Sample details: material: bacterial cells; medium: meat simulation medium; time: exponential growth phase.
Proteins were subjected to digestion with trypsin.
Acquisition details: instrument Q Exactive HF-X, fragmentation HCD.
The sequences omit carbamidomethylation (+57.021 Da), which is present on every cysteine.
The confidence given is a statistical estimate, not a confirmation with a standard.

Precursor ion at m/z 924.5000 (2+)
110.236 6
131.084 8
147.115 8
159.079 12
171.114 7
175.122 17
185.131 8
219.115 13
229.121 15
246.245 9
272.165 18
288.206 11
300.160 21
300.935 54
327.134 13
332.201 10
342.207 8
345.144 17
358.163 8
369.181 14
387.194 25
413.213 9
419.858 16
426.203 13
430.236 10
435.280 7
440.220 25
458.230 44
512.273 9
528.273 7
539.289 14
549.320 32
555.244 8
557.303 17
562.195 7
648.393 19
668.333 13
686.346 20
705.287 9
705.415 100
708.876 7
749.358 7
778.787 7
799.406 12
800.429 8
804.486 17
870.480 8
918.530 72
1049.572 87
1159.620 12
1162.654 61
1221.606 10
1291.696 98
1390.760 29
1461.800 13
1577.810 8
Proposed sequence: SALDAVELMNVGVNFLR
ID confidence: 99%
Elemental formula: C81H134N22O25S; Bond coverage: 15 of 16; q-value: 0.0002; Stretches of unproven order: S1-A2
Ion assignments:
705.415	y6
1291.696	y11
1049.572	y9
918.530	y8
1162.654	y10
458.230	b5
549.320	y4
1390.760	y12
440.220	b5-H2O
387.194	b4
300.160	ALD internal
686.346	b7
648.393	y5
272.165	b3
804.486	y7
175.122	y1
557.303	b6
229.121	LD internal
539.289	b6-H2O
369.181	b4-H2O
668.333	b7-H2O
1461.800	y13
159.079	b2
288.206	y2
430.236	a5
131.084	a2
342.207	VEL internal
185.131	AL internal
171.114	AV internal
435.280	y3